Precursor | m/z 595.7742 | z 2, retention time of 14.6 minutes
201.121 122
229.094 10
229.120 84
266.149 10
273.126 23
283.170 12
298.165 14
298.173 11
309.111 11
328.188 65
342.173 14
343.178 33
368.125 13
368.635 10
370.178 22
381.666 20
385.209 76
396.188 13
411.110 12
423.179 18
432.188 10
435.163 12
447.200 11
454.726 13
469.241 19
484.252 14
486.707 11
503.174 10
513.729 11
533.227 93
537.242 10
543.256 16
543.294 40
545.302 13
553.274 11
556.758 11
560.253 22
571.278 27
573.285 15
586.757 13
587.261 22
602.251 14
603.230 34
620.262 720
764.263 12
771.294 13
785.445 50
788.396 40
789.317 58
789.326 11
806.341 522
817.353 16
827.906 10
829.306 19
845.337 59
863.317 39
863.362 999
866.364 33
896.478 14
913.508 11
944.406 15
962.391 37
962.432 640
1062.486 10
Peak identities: a2 = 201.121 | b2 = 229.120 | b3 = 328.188 | internal VGW = 343.178 | b4 = 385.209 | y7-H2O(2+) = 423.179 | y7(2+) = 432.188 | y4 = 533.227 | a5 = 543.294 | b5-H2O = 553.274 | b5 = 571.278 | p-NH3(2+) = 587.261 | y5-H2O = 602.251 | y5-NH3 = 603.230 | y5 = 620.262 | y6-NH3 = 789.317 | y6 = 806.341 | y7 = 863.362 | y8-H2O = 944.406 | y8 = 962.432
Top candidate: DIVGWSENDR (prob. 99%)
Mass error: -2.1 ppm; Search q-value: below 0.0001; Protein match: Serine/threonine-protein phosphatase PP1-2 (GLC7, P32598); Observed mass: 1189.534 Da; Order not fixed by the main ion series: D1-I2, E7-R10

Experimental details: The analysed material came from Saccharomyces cerevisiae. Vacuoles isolated from stationary-phase yeast cells; label-free LC-MS/MS acquired on Orbitrap Eclipse and timsTOF Pro for cross-validation. The sample: strain: BY4741; material: isolated vacuoles; genotype: wild type; time: stationary phase. Protein cleavage by trypsin.